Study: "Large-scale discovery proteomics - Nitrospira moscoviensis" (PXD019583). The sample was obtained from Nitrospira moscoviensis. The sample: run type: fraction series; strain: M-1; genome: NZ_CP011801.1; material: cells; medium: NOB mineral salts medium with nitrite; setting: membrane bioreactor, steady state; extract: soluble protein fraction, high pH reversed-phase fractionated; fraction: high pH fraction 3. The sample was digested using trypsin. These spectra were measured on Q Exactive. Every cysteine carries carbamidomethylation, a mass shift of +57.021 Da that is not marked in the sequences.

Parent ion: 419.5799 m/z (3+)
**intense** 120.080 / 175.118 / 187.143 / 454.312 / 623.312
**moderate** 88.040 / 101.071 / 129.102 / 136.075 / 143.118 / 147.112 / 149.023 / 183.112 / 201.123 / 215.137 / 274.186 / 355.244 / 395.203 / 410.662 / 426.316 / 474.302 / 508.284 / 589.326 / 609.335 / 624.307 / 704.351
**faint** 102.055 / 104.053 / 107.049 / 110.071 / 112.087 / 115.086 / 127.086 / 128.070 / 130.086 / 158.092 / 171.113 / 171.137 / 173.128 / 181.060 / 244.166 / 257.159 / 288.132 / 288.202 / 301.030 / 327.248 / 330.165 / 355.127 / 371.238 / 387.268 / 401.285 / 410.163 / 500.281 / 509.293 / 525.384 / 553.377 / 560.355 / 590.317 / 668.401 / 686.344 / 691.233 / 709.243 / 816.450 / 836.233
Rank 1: RVVVVDDSLVR
Assignment confidence: 99%
Competing matches: none in contention
PTMs: none | Share of listed intensity explained: 36% | Bond coverage: 8 of 10 | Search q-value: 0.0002 | Organism: Nitrospira moscoviensis | Precursor neutral mass: 1255.718 Da | Stretches of unproven order: R1-V3
Annotation: imm D at 88.040; imm R-17 at 112.087; b2-17(2+) at 120.080; y1-17 at 158.092; y1 at 175.118; y2-17 at 257.159; y2 at 274.186; a3 at 327.248; b3 at 355.244; y3 at 387.268; a4 at 426.316; b4 at 454.312; y4 at 474.302; a5 at 525.384; b5 at 553.377; y5 at 589.326; b6 at 668.401; y6-18 at 686.344; y6 at 704.351
Another precursor seems to contribute: TLDLGYR, 2+, precursor 419.23. Ions: b2 at 215.137; b3 at 330.165; y3 at 395.203; y4 at 508.284; y5 at 623.312